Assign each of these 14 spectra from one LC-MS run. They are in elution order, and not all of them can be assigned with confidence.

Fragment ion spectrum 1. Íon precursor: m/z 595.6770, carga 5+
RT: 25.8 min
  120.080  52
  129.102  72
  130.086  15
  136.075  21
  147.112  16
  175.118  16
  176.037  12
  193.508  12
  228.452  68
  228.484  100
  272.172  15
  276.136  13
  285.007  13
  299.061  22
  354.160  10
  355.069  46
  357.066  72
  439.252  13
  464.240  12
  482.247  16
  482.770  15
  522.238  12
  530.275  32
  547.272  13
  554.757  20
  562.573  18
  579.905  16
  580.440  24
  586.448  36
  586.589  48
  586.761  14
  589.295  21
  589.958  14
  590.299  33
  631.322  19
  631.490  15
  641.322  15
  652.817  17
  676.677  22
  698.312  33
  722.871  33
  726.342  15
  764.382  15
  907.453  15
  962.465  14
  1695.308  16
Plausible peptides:
- KHQEVQDQDPVFQGSDSSGYQSDHKK (about even)
Measured neutral mass: 2973.349 Da
Assigned peaks: 147.11 is y1, 962.47 is y8, 698.31 is y13(2+), 554.76 is b9(2+), 652.82 is b11(2+), 726.34 is b12(2+), 129.10 is y1-H2O, 130.09 is y1-NH3, 120.08 is immonium F, 136.08 is immonium Y

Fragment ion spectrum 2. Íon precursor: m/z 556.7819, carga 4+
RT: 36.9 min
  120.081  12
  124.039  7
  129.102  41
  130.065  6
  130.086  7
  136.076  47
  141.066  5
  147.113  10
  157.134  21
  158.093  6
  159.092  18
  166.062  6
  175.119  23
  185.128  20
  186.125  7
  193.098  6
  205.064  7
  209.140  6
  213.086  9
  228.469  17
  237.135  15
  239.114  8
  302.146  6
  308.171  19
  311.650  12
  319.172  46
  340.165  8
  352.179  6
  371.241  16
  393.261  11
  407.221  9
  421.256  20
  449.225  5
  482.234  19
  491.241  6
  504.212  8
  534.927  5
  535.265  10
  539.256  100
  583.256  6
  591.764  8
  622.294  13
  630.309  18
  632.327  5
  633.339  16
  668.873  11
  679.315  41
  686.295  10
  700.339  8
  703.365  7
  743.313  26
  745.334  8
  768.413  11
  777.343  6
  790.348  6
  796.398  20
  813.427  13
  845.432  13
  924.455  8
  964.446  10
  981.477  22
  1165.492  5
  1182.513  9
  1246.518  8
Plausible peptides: not identified
Measured neutral mass: 2223.098 Da
Some peaks fit a peptide that may have been co-isolated: IAVHPDYQGM[+15.9949]GYGSR, charge 3, m/z 556.26; its peaks: 175.12 is y1, 185.13 is b2, 319.17 is y3, 421.26 is b4, 482.23 is y4, 539.26 is y5, 633.34 is b6, 686.30 is y6, 743.31 is y7, 796.40 is b7, 924.46 is b8, 981.48 is b9, 1246.52 is y11

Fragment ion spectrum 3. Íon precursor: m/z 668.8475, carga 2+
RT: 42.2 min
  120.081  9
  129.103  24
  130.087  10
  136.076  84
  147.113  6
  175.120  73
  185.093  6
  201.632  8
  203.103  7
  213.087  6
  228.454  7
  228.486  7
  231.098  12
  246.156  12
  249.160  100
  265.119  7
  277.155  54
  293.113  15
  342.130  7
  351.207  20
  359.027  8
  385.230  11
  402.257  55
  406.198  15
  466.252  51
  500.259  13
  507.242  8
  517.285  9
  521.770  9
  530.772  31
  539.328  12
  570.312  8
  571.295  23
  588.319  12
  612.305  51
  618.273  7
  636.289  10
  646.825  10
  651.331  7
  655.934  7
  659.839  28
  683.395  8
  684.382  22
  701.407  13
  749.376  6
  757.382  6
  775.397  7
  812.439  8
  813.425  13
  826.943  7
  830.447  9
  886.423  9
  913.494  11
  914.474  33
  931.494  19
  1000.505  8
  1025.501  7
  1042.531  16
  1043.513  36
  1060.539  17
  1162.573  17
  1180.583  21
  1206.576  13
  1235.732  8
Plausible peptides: no confident match
Measured neutral mass: 1335.680 Da

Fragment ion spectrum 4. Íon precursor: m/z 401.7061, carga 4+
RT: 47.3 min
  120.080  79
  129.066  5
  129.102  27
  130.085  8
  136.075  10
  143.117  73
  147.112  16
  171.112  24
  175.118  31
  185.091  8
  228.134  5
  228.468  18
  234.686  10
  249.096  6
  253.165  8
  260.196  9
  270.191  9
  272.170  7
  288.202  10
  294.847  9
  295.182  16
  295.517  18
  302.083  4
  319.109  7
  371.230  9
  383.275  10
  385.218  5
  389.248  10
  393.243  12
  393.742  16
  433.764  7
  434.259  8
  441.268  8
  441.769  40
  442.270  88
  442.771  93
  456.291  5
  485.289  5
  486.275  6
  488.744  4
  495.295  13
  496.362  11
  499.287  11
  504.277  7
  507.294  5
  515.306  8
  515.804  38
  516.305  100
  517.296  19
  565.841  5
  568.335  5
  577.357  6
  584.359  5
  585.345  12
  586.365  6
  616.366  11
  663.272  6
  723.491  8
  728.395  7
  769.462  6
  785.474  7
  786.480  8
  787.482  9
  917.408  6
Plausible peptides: no confident match
Measured neutral mass: 1602.795 Da

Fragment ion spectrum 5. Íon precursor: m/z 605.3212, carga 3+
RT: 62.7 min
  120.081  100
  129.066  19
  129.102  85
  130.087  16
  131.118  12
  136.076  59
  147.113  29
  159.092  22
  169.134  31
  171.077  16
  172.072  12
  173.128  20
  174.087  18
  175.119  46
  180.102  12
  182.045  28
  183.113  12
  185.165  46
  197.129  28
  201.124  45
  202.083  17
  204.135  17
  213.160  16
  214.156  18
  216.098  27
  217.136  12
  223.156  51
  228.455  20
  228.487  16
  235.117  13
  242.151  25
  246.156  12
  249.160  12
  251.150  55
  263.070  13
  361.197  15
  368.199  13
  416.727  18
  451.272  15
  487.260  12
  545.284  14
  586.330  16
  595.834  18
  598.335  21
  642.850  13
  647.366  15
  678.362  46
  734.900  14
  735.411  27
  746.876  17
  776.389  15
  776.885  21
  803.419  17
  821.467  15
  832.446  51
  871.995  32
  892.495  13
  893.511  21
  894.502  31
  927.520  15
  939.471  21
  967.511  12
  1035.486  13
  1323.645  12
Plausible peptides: no confident match
Measured neutral mass: 1812.942 Da

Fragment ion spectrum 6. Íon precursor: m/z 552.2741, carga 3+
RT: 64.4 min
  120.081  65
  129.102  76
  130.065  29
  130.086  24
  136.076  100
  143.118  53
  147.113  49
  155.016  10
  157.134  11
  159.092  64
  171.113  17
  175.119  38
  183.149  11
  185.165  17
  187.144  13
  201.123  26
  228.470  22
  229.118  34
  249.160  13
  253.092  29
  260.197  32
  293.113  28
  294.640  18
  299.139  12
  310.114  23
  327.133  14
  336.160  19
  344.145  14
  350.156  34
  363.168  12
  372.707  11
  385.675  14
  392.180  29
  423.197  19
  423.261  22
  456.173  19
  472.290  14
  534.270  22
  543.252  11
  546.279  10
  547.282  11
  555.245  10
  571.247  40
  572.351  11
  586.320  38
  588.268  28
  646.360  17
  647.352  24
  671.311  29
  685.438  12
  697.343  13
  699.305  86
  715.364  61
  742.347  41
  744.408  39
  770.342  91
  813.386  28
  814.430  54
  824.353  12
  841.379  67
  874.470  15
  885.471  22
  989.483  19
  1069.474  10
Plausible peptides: not identified
Measured neutral mass: 1653.800 Da

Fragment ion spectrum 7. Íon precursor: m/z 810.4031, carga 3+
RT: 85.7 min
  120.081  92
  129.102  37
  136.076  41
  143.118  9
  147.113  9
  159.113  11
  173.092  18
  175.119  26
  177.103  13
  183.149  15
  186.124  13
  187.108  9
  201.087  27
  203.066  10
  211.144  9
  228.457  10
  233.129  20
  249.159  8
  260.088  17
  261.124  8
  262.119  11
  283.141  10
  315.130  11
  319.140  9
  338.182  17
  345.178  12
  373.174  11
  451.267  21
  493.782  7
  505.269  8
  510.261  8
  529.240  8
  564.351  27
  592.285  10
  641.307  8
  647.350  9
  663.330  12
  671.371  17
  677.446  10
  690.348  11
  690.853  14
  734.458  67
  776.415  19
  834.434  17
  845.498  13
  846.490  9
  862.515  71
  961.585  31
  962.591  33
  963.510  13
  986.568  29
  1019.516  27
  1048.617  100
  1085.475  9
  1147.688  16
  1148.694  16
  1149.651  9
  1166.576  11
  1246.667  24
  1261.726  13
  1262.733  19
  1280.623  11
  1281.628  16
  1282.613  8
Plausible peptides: no reliable match
Measured neutral mass: 2428.187 Da
Some peaks fit a peptide that may have been co-isolated: SDGIKGLYQGFNVSVQGIIIYR, charge 3, m/z 809.77; its peaks: 175.12 is y1, 203.07 is b2, 260.09 is b3, 338.18 is y2, 373.17 is b4, 451.27 is y3, 564.35 is y4, 671.37 is b7, 734.46 is y6, 834.43 is b8, 862.52 is y7, 961.59 is y8, 1019.52 is b10, 1048.62 is y9, 1147.69 is y10, 1261.73 is y11, 1280.62 is b12

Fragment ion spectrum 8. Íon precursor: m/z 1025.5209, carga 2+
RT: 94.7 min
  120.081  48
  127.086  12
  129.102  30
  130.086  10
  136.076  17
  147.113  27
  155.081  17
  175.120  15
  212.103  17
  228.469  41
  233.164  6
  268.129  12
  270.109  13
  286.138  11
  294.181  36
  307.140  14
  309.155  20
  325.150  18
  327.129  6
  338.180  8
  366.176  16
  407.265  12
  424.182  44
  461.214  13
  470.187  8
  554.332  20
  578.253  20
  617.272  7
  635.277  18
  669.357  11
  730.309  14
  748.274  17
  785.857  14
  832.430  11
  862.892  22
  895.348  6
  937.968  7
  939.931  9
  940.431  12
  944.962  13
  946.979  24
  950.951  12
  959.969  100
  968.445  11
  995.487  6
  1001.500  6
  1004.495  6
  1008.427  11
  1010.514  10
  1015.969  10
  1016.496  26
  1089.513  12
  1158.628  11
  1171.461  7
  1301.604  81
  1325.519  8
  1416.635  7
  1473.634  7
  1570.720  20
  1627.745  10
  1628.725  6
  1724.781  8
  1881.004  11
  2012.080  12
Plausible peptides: unknown
Measured neutral mass: 2049.027 Da

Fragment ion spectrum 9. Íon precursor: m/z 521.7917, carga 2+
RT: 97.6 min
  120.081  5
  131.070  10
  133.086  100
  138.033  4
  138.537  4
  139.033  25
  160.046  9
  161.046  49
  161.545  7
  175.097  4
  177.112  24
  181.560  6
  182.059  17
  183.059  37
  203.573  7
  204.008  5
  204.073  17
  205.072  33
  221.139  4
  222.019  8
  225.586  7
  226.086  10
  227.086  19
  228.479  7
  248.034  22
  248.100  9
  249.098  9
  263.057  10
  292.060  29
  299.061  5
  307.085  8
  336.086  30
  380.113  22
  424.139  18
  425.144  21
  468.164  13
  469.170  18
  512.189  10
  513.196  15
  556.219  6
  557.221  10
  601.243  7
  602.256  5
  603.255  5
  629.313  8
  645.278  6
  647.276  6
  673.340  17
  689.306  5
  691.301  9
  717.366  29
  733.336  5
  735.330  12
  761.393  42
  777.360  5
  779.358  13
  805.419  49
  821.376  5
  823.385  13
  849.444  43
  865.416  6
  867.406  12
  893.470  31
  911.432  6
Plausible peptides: no confident match
Measured neutral mass: 1041.569 Da

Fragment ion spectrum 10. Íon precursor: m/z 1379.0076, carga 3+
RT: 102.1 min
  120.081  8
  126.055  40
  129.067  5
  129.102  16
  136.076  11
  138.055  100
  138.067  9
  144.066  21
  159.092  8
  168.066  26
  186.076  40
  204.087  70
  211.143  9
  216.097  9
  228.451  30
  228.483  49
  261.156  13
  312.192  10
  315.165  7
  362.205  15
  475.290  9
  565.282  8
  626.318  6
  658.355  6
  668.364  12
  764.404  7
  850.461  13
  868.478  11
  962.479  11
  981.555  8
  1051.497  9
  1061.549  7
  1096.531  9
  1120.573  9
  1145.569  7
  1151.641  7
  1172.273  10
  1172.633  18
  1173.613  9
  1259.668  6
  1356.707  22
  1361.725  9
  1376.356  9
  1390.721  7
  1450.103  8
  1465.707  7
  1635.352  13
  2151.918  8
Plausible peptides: no confident match
Measured neutral mass: 4134.001 Da

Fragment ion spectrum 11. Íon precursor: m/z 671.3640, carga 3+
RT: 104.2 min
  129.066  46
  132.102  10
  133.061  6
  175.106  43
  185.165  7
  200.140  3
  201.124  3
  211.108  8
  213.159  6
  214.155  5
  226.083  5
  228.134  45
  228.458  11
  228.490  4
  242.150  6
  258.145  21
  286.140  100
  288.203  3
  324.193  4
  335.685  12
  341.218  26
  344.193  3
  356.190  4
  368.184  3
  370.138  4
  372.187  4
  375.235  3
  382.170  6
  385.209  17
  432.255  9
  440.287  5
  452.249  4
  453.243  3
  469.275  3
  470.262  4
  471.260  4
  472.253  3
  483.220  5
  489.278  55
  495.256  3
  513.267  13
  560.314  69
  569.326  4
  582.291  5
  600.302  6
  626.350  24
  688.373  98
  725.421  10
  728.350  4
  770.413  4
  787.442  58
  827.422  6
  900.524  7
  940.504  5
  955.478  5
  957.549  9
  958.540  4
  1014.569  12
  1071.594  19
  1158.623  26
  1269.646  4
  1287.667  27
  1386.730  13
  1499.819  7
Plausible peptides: unknown
Measured neutral mass: 2011.070 Da

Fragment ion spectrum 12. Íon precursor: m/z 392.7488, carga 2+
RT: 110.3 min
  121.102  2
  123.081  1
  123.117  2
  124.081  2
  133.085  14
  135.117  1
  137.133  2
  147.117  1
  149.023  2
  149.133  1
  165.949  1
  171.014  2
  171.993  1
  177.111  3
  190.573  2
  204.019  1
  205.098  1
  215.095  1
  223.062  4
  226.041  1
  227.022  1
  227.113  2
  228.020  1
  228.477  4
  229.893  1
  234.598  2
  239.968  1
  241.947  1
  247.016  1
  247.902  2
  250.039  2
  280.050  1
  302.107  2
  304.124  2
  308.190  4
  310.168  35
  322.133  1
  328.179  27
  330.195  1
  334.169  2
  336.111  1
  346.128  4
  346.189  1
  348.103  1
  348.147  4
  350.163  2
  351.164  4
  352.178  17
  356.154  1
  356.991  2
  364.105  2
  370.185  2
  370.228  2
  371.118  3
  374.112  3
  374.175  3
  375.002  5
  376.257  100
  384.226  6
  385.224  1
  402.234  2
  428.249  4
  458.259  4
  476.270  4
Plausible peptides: not identified
Measured neutral mass: 783.483 Da

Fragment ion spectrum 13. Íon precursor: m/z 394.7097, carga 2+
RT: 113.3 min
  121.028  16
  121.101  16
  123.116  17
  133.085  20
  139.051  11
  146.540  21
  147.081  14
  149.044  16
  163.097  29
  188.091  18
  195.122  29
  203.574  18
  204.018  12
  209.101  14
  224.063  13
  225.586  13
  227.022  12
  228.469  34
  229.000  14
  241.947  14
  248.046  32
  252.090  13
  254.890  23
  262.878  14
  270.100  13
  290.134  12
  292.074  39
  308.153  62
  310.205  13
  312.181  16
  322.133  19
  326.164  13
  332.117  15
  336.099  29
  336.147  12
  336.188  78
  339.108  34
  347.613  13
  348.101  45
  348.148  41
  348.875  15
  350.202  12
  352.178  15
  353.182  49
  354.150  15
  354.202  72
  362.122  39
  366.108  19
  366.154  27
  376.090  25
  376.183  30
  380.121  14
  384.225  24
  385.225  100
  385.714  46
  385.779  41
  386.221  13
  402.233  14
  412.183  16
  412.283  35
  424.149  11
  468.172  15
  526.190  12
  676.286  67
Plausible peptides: unidentified
Measured neutral mass: 787.405 Da

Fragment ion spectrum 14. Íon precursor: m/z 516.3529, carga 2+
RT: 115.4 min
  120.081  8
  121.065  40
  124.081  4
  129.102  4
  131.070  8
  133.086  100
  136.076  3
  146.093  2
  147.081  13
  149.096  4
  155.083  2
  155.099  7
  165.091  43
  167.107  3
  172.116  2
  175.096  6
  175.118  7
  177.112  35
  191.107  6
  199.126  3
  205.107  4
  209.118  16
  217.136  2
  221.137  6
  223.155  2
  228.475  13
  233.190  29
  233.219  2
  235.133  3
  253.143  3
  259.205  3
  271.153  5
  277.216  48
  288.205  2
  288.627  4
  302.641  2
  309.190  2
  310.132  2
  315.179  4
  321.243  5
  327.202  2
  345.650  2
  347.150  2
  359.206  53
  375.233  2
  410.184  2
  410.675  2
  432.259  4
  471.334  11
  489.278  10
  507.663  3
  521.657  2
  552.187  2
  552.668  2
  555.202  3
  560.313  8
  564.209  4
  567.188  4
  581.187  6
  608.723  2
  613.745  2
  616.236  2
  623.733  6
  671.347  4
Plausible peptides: unknown
Measured neutral mass: 1030.691 Da

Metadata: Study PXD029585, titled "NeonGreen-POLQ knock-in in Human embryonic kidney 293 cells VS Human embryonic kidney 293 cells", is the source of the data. Taxon: Homo sapiens. Pull-down of endogenously NeonGreen-tagged DNA polymerase theta (Polθ) from nuclear extracts of HEK-293T knock-in cells to identify its binding partners, compared with the same beads incubated in extracts of untagged parental HEK cells. The study addresses how Polθ repairs DNA double-strand breaks in mitosis and interacts with homologous recombination proteins; three independent experiments were analysed. Proteins were digested with trypsin. Mass spectrometer: Orbitrap Exploris 480. Fragmentation method: HCD.